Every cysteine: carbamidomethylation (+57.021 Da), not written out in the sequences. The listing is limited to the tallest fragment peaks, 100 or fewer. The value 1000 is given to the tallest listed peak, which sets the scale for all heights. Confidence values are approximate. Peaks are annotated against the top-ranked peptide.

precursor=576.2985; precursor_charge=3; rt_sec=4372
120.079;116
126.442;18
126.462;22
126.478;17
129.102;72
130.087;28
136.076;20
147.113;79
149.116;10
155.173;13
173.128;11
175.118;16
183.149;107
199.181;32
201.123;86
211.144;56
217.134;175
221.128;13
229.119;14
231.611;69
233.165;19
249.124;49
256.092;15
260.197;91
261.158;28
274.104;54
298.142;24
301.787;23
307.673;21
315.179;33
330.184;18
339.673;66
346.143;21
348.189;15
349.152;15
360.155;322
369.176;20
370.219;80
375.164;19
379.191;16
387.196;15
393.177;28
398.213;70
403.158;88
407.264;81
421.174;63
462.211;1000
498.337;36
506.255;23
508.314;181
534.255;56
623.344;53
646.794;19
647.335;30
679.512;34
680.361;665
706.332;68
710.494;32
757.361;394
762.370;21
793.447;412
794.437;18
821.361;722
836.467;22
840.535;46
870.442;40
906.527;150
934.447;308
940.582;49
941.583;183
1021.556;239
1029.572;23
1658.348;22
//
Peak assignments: [(129.102, "b2++"), (130.087, "y1-NH3"), (147.113, "y1"), (260.197, "y2"), (407.264, "y3"), (647.335, "b5-H2O"), (793.447, "y7"), (870.442, "b8-CH4SO"), (934.447, "b8")]
First choice: KKFNM[Oxidation]PDGVETGFIK (very likely, 90%)
Modified residues: oxidation on M5
Error: -1.3 ppm
Explained intensity: 16%
Bond coverage: 5 of 14
Protein: ATP-dependent DNA helicase (SMACR_02772, A0A8S9A083)
Species: Sordaria macrospora
Measured neutral mass: 1725.874 Da
Residues whose order the peaks leave open: F3-G8, V9-G12

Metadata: The sample analysed here came from Sordaria macrospora. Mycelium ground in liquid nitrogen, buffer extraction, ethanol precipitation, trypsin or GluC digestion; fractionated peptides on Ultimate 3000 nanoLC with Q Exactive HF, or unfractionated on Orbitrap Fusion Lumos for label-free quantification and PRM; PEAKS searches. Conditions of this sample: strain: R19027 (wild type); genotype: wild type; genome: PRJNA391581; material: mycelium; time: 7 days; medium: BMM liquid medium; method: trypsin digestion, pH 8. Protease for the digest: trypsin.